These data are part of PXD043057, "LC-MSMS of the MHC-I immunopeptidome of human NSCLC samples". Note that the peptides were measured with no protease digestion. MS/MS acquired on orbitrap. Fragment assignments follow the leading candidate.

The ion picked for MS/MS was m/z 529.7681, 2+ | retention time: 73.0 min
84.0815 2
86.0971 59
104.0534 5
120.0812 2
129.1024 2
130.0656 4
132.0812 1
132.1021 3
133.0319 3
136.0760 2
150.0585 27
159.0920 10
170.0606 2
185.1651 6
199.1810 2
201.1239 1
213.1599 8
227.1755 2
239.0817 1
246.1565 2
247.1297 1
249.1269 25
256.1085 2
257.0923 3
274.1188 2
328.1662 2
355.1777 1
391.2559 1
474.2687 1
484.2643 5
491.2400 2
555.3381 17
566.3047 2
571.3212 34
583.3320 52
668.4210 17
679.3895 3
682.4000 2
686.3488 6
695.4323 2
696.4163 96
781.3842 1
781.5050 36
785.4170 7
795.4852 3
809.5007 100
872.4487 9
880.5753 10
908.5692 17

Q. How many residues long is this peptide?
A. 9 residues in total.

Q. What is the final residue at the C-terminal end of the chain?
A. A, that is, alanine.

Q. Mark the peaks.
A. 246.1565 y2 +RA, 474.2687 y4 +LD, 571.3212 y5 +P, 686.3488 y6 +D, 785.4170 y7 +V, 872.4487 y8 +S, 274.1188 b2 +WS, 256.1085 b2-H2O, 355.1777 b3-H2O, 86.0971 imm. L/I, 159.0920 imm. W

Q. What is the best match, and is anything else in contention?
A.
  WSVDPLDRA | firm, 99%

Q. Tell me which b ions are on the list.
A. b2.

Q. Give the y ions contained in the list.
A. y2, y4, y5, y6, y7 and y8.

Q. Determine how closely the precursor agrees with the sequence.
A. Against the calculated m/z of 529.7669, the error is +2.3 ppm.